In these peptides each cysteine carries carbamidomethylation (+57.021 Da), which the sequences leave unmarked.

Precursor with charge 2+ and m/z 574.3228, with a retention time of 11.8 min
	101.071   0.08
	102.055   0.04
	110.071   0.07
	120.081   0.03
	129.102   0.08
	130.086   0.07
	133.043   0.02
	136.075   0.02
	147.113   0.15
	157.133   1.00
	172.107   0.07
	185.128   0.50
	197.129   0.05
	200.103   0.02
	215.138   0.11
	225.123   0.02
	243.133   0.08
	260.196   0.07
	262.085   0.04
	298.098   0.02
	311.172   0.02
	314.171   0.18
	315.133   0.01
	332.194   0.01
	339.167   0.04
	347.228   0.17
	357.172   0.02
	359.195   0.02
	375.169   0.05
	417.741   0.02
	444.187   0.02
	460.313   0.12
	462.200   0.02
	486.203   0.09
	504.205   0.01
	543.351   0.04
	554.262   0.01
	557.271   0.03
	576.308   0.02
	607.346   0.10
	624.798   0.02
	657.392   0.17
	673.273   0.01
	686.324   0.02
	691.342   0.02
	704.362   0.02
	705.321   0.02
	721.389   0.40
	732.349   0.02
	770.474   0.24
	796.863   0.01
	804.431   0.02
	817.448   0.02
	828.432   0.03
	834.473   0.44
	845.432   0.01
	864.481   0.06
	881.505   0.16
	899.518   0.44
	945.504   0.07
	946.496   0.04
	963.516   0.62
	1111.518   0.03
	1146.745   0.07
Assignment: ALELNM[Oxidation]LSLK
Chance of being right: 50%
Lower-ranked matches: ALELNM[Oxidation]ISLK (confidence 50%)
Measured neutral mass: 1146.631 Da
Annotation (first sequence):
- 102.055: imm(E)
- 129.102: y1-H2O
- 130.086: y1-NH3
- 147.113: y1
- 157.133: a2
- 185.128: b2
- 215.138: internal-LE-CO
- 225.123: internal-LE-H2O
- 243.133: internal-LE
- 260.196: y2
- 262.085: internal-NM[Oxidation]
- 314.171: b3
- 347.228: y3
- 375.169: internal-LNM[Oxidation]
- 417.741: y7(2+)
- 460.313: y4
- 462.200: internal-NM[Oxidation]LS
- 543.351: y5-CH4SO
- 607.346: y5
- 657.392: y6-CH4SO
- 704.362: y6-NH3
- 721.389: y6
- 770.474: y7-CH4SO
- 817.448: y7-NH3
- 834.473: y7
- 899.518: y8-CH4SO
- 945.504: y8-H2O
- 946.496: y8-NH3
- 963.516: y8

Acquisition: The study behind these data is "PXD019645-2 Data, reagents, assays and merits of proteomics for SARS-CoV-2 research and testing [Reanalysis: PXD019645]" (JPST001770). Proteins were proteolysed with trypsin. Data were collected on Orbitrap Fusion Lumos.